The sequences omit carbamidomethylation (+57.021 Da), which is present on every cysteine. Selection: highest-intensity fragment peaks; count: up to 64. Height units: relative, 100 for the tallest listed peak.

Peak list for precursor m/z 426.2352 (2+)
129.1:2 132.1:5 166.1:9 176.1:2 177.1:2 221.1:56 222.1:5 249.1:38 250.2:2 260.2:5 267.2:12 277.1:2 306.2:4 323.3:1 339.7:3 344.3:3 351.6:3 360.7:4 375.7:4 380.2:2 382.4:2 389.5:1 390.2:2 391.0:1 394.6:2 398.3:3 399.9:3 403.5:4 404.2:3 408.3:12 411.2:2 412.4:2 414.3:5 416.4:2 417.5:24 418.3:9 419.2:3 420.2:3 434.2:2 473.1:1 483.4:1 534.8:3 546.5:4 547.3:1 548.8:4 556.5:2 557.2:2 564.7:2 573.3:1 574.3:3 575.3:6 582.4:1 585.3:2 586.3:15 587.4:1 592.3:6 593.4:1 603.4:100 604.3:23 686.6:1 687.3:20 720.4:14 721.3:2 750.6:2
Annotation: 132.1 y1, 260.2 y2, 418.3 y4, 546.5 y5, 603.4 y6, 375.7 y7++, 249.1 b2, 306.2 b3, 592.3 b6, 720.4 b7, 344.3 y3-NH3, 586.3 y6-NH3, 574.3 b6-H2O, 575.3 b6-NH3, 221.1 a2, 417.5 parent-H2O++, 419.2 y4 M+1, 547.3 y5 M+1, 587.4 y6-NH3 M+1, 593.4 b6 M+1, 604.3 y6 M+1, 721.3 b7 M+1
Interpretation: TFGKGTQL (good, 90%) or TFGQSALK (speculative, 5%)
Different peptides fit this precursor.
Mods: none | Formula: C38H62N10O12 | Theoretical neutral mass: 850.4549 Da | Mass error: +1.1 ppm | Backbone bonds with an ion: 6 of 7 | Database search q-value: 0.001

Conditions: Source species: Homo sapiens. Sample conditions: method: Orbitrap Fusion Lumos, chymotrypsin digest, CID. Digestion: chymotrypsin. Fragmentation by CID. Fragment tolerance: 0.5 m/z.